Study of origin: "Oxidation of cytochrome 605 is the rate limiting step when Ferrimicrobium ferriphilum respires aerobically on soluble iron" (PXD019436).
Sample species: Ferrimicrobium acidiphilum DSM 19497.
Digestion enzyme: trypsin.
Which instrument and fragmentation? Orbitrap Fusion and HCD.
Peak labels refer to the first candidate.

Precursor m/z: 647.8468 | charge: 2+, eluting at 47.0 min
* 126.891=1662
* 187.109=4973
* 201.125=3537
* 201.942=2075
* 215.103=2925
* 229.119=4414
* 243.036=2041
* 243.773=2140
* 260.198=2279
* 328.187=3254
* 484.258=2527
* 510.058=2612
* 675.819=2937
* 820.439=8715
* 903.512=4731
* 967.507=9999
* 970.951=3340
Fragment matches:
| m/z | ion |
|---|---|
| 260.198 | y2+ +LK |
| 820.439 | y6+ |
| 967.507 | y7+ +F |
| 484.258 | y7++ |
| 229.119 | b2+ +DL |
| 328.187 | b3+ +V |
| 903.512 | y7-CH4SO+ |
| 201.125 | a2+ |
Peptide candidates:
1) DLVFWM(ox)NLLK, 70%
2) DVIFWM(ox)NLLK, 20%
More than one sequence is compatible with the scan.